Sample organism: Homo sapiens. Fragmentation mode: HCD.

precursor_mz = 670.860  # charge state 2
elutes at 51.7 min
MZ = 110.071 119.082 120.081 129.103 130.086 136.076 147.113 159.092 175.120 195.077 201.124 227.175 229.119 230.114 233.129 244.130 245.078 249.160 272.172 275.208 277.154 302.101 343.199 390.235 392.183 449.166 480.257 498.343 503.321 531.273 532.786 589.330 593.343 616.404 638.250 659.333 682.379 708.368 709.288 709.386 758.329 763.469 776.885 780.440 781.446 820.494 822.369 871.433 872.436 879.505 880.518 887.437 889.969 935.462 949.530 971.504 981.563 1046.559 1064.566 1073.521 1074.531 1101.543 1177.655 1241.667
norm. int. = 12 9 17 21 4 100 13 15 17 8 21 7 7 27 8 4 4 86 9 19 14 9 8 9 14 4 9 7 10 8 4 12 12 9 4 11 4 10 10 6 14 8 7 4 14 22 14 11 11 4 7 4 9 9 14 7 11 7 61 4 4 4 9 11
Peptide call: YLDEGFLLDKK
Confidence in the match: 0.99
Alternative assignments: none close
Modified residues: none
Elemental formula: C63H97N13O19
Calculated monoisotopic mass: 1339.7024 Da
Intensity explained: 60%
Backbone bonds with an ion: 10 of 10
Source protein: T-complex protein 1 subunit beta (CCT2, P78371)
Protein's organism: Homo sapiens
Peak labels:
immonium Y	136.076
a2	249.160
y9	1064.566
y7	820.494
y1-H2O	129.103
int(LD-CO)	201.124
y2	275.208
immonium F	120.081
b2	277.154
b3	392.183
y8	949.530
y1	147.113
y10^2	589.330
y4	503.321
int(DEG)	302.101
y10	1177.655
y3	390.235
y5	616.404
y6	763.469
int(LD)	229.119
int(LL)	227.175
y9-H2O	1046.559
int(DK)	244.130
y9^2	532.786
int(DE)	245.078
y1-NH3	130.086
int(DEGF)	449.166